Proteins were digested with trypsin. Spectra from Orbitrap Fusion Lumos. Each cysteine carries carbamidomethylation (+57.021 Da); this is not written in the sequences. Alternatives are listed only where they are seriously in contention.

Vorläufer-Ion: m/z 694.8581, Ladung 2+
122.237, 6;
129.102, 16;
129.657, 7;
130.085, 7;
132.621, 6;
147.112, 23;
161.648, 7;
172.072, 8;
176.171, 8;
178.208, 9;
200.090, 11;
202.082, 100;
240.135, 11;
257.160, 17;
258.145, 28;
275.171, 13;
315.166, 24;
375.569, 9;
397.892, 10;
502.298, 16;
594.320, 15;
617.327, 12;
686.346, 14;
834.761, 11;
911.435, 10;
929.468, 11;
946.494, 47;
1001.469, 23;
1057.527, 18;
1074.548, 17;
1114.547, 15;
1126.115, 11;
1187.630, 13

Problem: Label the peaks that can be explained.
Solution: 129.102 -> y1-H2O | 130.085 -> y1-NH3 | 147.112 -> y1 | 202.082 -> b2 | 257.160 -> y2-H2O | 258.145 -> y2-NH3 | 275.171 -> y2 | 315.166 -> b3 | 502.298 -> y4 | 594.320 -> y10++ | 617.327 -> y5 | 686.346 -> precursor-NH3++ | 929.468 -> y8-NH3 | 946.494 -> y8 | 1001.469 -> b9 | 1057.527 -> y9-NH3 | 1074.548 -> y9 | 1114.547 -> b10 | 1187.630 -> y10

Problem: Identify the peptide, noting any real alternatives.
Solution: SNLQSNKDNIQK
ID confidence: almost certain, 99%

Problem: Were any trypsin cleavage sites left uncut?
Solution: Cleavage did not occur after K7; the total is 1.